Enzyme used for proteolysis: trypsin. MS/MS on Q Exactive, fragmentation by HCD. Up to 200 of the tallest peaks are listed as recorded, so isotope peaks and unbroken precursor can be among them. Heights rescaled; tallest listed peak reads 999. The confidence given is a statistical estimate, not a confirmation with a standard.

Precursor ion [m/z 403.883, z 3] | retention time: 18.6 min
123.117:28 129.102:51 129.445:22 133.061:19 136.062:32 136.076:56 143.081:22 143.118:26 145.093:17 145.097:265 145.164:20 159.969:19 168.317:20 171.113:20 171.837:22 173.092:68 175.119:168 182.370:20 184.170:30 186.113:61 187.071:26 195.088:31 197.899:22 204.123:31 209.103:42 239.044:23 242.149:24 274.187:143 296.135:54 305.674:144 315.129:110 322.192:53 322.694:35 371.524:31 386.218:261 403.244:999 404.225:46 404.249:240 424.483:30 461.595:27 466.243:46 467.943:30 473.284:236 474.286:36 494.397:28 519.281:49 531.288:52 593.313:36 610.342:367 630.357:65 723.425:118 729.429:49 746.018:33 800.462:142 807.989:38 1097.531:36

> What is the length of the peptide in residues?
11 residues long.

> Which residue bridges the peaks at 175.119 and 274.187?
The two peaks differ by 99.068; this matches valine (V), residue mass 99.068.

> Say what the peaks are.
internal AA 143.08; a2 145.10; b2 173.09; y1 175.12; internal AD 187.07; internal HA 209.10; internal QL 242.15; y2 274.19; y5++ 305.67; internal ADQ 315.13; y4 473.28; y4 M+1 474.29; y9++ 519.28; y5-NH3 593.31; y5 610.34; y6 723.43

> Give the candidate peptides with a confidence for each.
TAADQLHAQVR
Chance of being right: 99%
Further peaks fit a co-eluting peptide: ITGHAVVQEVR [z=3] - y4 531.29; y5 630.36; y6 729.43; y7 800.46